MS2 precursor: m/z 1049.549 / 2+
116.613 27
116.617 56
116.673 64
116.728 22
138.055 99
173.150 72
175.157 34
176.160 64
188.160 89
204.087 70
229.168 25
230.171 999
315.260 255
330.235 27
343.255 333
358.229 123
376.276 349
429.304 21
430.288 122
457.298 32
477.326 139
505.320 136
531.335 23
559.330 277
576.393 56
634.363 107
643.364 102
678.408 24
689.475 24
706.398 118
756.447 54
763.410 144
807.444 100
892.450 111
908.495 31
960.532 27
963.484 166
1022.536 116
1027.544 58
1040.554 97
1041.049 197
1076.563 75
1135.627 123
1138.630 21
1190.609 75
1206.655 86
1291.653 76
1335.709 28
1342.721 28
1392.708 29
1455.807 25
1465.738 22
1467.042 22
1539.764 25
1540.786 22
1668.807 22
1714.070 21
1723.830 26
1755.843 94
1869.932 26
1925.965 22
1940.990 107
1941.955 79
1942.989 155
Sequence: [TMT6plex]-ISEFTTNLAEEEEK[TMT6plex]
Chance of being right: 0.99
Modified residues: a TMT 6/10/11-plex tag on the N-terminus and a TMT 6/10/11-plex tag on K14
Share of listed intensity explained: 70%
Cleavages seen: 13 of 13
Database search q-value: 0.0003
Protein: Myosin-9 (MYH9, A0A669EBV6)
Protein's organism: Oreochromis niloticus
Precursor neutral mass: 2097.083 Da
Order not shown by the fragments: none
Assignments: tag ion 230.171, a1 315.260, b1 343.255, y1 376.276, b2 430.288, y2 505.320, a3 531.335, b3 559.330, y3 634.363, a4 678.408, b4 706.398, y4 763.410, b5 807.444, y5 892.450, b6 908.495, y6 963.484, b7 1022.536, precursor-18^2 1040.554, precursor-17^2 1041.049, y7 1076.563, b8 1135.627, y8 1190.609, b9 1206.655, y9 1291.653, b10 1335.709, y10 1392.708, y11 1539.764, y12 1668.807, y13 1755.843

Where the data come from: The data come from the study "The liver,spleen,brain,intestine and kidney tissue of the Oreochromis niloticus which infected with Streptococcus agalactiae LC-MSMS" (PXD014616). Sample organism: Oreochromis niloticus niloticus. Nile tilapia were infected with a virulent Streptococcus agalactiae strain (HN016) or its attenuated passage-derived strain (YM001), alongside uninfected controls, to study how the pathogen causes acute meningitis. Host tissues were analysed by TMT-labelled quantitative proteomics with high-pH peptide fractionation. The sample: fraction: 5. Enzyme: trypsin. The instrument in this experiment was Q Exactive; ions were fragmented by HCD.